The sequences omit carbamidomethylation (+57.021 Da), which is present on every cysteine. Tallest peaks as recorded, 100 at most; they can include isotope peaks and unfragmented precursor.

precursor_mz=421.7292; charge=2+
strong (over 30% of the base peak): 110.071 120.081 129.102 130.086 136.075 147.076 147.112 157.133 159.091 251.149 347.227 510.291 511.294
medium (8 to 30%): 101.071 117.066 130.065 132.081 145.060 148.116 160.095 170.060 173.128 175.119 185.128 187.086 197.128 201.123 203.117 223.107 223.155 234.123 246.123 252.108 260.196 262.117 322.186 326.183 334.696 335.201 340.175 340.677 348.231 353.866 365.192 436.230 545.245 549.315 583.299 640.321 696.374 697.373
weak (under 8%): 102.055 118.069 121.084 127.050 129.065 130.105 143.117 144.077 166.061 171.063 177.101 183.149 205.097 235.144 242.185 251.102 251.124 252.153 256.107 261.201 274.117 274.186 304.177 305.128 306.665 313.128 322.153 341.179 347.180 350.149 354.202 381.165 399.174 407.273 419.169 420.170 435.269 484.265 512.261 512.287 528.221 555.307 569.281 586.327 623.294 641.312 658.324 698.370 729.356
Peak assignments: 110.071: H immonium, 120.081: F immonium, 157.133: a(2), 147.076: y(2), 322.186: ALH internal, 185.128: b(2), 365.192: y(7)²⁺, 436.230: ALHN internal, 340.175: b(6)-NH3²⁺, 696.374: b(6), 545.245: y(5), 549.315: b(5), 129.065: y(2)-H2O, 729.356: y(7), 399.174: HNF internal, 407.273: a(4), 658.324: y(6), 512.261: LHNF internal, 641.312: y(6)-NH3, 435.269: b(4), 121.084: F immonium+i, 528.221: y(5)-NH3
Proposed peptide: LALHNFGA
Conf.: 0.99
Calculated mass: 841.4446 Da | Precursor error: -0.9 ppm | Matched intensity: 26% | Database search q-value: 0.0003 | Measured neutral mass: 841.444 Da | Residues whose order the peaks leave open: G7-A8

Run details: The sample comes from Salmo salar. Sample conditions: material: blood serum. Digestion: trypsin. Instrument used: Q Exactive. Fragmentation used: HCD.